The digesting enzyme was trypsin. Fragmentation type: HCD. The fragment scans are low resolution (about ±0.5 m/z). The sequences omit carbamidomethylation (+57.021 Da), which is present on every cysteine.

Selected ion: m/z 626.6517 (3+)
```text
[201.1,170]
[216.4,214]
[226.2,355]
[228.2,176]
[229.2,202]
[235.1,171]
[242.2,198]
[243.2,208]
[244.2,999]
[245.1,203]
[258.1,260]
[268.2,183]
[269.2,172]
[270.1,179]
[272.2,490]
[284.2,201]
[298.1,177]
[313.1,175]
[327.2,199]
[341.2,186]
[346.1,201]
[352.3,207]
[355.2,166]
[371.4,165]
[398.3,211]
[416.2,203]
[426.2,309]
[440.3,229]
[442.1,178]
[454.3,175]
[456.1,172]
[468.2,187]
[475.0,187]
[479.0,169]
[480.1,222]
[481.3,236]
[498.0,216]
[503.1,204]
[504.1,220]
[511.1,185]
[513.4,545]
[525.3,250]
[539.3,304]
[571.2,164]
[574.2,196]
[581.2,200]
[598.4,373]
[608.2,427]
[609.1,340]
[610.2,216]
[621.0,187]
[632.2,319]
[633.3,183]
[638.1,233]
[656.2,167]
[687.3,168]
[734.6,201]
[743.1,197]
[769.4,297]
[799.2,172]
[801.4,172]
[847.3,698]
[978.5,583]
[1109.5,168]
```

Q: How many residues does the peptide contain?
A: Residues: 18.

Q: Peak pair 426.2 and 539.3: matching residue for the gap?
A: The gap amounts to 113.1; the matching residue is leucine or isoleucine (L/I) at residue mass 113.1.

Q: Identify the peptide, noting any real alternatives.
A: LALAGLVMMMSQEAGMPK, probability 99%

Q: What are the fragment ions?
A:
y2+: 244.2
a3+: 270.1
b3+: 298.1
a4+: 341.2
b5+: 426.2
y5+: 503.1
b6+: 539.3
y6+: 632.2
b8+: 769.4
y8+: 847.3
y9+: 978.5
y10+: 1109.5

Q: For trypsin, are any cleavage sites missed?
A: Zero.